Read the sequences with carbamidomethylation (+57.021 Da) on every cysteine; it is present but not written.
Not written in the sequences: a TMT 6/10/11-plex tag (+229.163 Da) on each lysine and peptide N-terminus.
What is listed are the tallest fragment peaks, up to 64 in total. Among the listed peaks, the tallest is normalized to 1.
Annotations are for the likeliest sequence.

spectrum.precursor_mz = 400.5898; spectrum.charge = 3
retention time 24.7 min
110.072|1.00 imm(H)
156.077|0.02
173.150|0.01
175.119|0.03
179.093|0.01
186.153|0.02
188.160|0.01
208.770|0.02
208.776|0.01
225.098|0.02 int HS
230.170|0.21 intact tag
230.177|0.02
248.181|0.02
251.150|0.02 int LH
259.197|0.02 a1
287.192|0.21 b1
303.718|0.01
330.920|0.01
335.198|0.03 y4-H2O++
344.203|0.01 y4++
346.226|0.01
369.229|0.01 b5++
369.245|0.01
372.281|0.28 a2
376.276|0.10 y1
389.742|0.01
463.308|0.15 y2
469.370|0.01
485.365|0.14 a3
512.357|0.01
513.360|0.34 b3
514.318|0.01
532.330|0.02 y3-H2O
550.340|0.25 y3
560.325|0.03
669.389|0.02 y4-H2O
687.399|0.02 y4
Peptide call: GLLHSSK
Posterior probability: 0.98
Mods: only the fixed ones
Molecular formula: C48[13C]8H96N12[15N]2O14
Precursor error: +3.0 ppm
Cleavages seen: 5 of 6
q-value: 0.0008
Measured neutral mass: 1198.748 Da

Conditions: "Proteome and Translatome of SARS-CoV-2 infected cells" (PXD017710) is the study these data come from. The sample analysed here came from Homo sapiens. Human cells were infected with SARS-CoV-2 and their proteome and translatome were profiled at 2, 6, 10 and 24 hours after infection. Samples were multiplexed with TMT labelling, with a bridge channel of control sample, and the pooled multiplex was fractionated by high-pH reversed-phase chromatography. The sample: run type: fraction series; material: cells; fraction: 8. Enzyme: trypsin. Instrument: Q Exactive HF (fragmentation by HCD).